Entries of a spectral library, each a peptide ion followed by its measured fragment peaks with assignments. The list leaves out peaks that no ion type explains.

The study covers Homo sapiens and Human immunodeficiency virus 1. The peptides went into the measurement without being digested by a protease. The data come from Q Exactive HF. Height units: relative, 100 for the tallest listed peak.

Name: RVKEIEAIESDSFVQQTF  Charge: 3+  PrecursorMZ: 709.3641
mass=166.0862, height=100 <y1+> / mass=267.1339, height=81 <y2+> /
mass=377.1819, height=27 <y3-H2O+> / mass=505.2404, height=24 <y4-H2O+> /
mass=755.4403, height=31 <b6+> / mass=802.4182, height=21 <b14++> /
mass=826.4773, height=42 <b7+> / mass=911.5654, height=42 <a8+> /
mass=939.5625, height=67 <b8+> / mass=1068.6055, height=51 <b9+> /
mass=1270.6555, height=38 <b11+> / mass=1339.6841, height=70 <b12-H2O+> /
mass=1357.6956, height=64 <b12+> / mass=1476.7661, height=27 <a13+> /
mass=1486.7540, height=26 <b13-H2O+> / mass=1504.7614, height=91 <b13+> /
mass=1731.8856, height=36 <b15+>
How sure: very high, 99%

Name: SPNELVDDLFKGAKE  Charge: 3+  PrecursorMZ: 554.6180
mass=120.0808, height=100 <imm F> / mass=148.0602, height=14 <y1+> /
mass=157.0971, height=21 <a2+> / mass=185.0923, height=13 <b2+> /
mass=357.1768, height=10 <internal-NEL> / mass=404.2142, height=10 <y4+> /
mass=428.1781, height=9 <b4+> / mass=679.3756, height=19 <y6+> /
mass=907.4865, height=15 <y8+> / mass=1022.5149, height=41 <y9+> /
mass=1121.5770, height=40 <y10+> / mass=1234.6672, height=17 <y11+> /
mass=1477.7507, height=28 <y13+> / mass=1574.8066, height=37 <y14+>
How sure: very high, 99%

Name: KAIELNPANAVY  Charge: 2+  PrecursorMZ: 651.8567
mass=102.0552, height=7 <imm E> / mass=136.0758, height=30 <imm Y> /
mass=182.0813, height=23 <y1+> / mass=183.1128, height=3 <b2-NH3+> /
mass=200.1392, height=4 <b2+> / mass=281.1495, height=10 <y2+> /
mass=283.1399, height=15 <internal-NPA> / mass=285.1557, height=4 <internal-NAV> /
mass=313.2231, height=3 <b3+> / mass=354.1775, height=7 <internal-PANA> /
mass=397.1830, height=3 <internal-NPAN> / mass=555.3505, height=9 <b5+> /
mass=669.3927, height=25 <b6+> / mass=766.4449, height=14 <b7+> /
mass=809.4871, height=4 <a8+> / mass=837.4821, height=26 <b8+> /
mass=934.5045, height=6 <b9-NH3+> / mass=951.5259, height=33 <b9+> /
mass=1005.5383, height=9 <b10-NH3+> / mass=1022.5629, height=100 <b10+> /
mass=1121.6292, height=5 <b11+>
How sure: very high, 99%

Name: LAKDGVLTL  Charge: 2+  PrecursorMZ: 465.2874
mass=72.0808, height=30 <imm V> / mass=74.0600, height=27 <imm T> /
mass=84.0807, height=19 <imm K-NH3> / mass=86.0964, height=100 <imm L/I> /
mass=88.0393, height=2 <imm D> / mass=132.1019, height=23 <y1+> /
mass=157.1336, height=13 <a2+> / mass=185.1283, height=10 <b2+> /
mass=215.1390, height=14 <y2-H2O+> / mass=233.1493, height=42 <y2+> /
mass=244.1291, height=3 <internal-KD> / mass=272.1238, height=5 <internal-DGV> /
mass=328.2232, height=3 <y3-H2O+> / mass=385.2079, height=3 <internal-DGVL> /
mass=400.2187, height=3 <internal-KDGV> / mass=428.2501, height=3 <b4+> /
mass=556.3445, height=4 <a6+> / mass=584.3392, height=12 <b6+> /
mass=669.4278, height=6 <a7+> / mass=697.4234, height=10 <b7+> /
mass=727.4343, height=2 <y7-H2O+> / mass=745.4446, height=4 <y7+> /
mass=770.4763, height=3 <a8+> / mass=780.4597, height=3 <b8-H2O+> /
mass=798.4713, height=9 <b8+> / mass=816.4829, height=1 <y8+>
How sure: very high, 99%